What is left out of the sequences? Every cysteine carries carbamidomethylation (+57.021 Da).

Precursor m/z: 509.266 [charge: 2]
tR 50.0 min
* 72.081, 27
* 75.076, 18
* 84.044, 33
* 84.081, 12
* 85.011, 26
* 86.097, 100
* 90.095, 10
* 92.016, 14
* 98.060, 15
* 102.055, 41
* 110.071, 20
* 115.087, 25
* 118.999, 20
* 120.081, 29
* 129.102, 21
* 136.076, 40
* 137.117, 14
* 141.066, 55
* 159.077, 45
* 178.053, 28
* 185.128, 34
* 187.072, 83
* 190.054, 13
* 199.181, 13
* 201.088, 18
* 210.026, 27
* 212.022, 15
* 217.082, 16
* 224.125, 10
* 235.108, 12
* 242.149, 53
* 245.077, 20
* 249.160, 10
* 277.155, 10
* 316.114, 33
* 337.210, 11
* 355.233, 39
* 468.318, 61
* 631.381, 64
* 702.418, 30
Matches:
1) ADEAYLIGR[Label:13C(6)15N(4)]	0.99
PTMs: a heavy SILAC label on R9
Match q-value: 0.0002
From protein: Pyruvate carboxylase, mitochondrial (PC, P11498)
Location: 80-88
Organism: Homo sapiens
Measured neutral mass: 1016.517 Da
Fragment matches: 84.044 is imm(E-H2O) | 86.097 is imm(L/I) | 102.055 is imm(E) | 136.076 is imm(Y) | 159.077 is a_2 | 185.128 is y_1 | 187.072 is b_2 | 201.088 is int EA | 217.082 is int DE-CO | 235.108 is int AY | 242.149 is y_2 | 245.077 is int DE | 249.160 is int YL-CO | 277.155 is int YL | 316.114 is b_3 | 355.233 is y_3 | 468.318 is y_4 | 631.381 is y_5 | 702.418 is y_6

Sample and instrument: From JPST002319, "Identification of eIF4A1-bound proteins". Biological source: Homo sapiens. Proteolysis was carried out with trypsin. The instrument used was Q Exactive.